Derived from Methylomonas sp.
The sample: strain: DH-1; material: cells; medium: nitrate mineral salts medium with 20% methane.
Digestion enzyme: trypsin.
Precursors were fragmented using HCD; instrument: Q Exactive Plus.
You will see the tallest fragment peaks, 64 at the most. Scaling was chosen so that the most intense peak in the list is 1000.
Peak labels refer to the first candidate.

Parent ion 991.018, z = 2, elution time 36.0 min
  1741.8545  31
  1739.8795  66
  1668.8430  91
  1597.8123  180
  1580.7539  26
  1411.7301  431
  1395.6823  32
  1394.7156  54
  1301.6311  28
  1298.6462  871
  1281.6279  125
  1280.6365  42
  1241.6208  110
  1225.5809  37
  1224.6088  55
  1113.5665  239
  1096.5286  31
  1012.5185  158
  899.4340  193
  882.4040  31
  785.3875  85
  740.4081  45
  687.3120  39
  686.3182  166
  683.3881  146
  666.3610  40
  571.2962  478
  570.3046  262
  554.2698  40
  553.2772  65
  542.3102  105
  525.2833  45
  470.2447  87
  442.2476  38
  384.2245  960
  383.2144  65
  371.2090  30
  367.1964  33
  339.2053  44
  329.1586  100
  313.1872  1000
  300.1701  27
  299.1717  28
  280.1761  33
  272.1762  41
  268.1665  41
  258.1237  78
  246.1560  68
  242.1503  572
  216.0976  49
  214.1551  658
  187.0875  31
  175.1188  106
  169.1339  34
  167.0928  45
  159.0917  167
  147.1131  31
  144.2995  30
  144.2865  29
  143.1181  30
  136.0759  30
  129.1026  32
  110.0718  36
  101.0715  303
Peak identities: 175.1188 -> y1, 246.1560 -> y2, 383.2144 -> y3, 470.2447 -> y4, 571.2962 -> y5, 686.3182 -> y6, 785.3875 -> y7, 899.4340 -> y8, 1012.5185 -> y9, 1113.5665 -> y10, 1241.6208 -> y11, 1298.6462 -> y12, 1411.7301 -> y13, 1597.8123 -> y14, 1668.8430 -> y15, 1739.8795 -> y16, 242.1503 -> b2, 313.1872 -> b3, 384.2245 -> b4, 570.3046 -> b5, 683.3881 -> b6, 740.4081 -> b7, 554.2698 -> y5-NH3, 882.4040 -> y8-NH3, 1224.6088 -> y11-NH3, 1280.6365 -> y12-H2O, 1281.6279 -> y12-NH3, 1394.7156 -> y13-NH3, 101.0715 -> a1, 214.1551 -> a2, 542.3102 -> a5, 258.1237 -> internal AW, 272.1762 -> internal WL-CO, 299.1717 -> internal LGQ, 300.1701 -> internal WL, 329.1586 -> internal AAW, 371.2090 -> internal AWL, 442.2476 -> internal LAAW, 110.0718 -> imm. H, 159.0917 -> imm. W
Peptide: [Carbamidomethyl]-ALAAWLGQTLNVDTSHAR
Estimated confidence: 75%
Precursor neutral mass: 1980.021 Da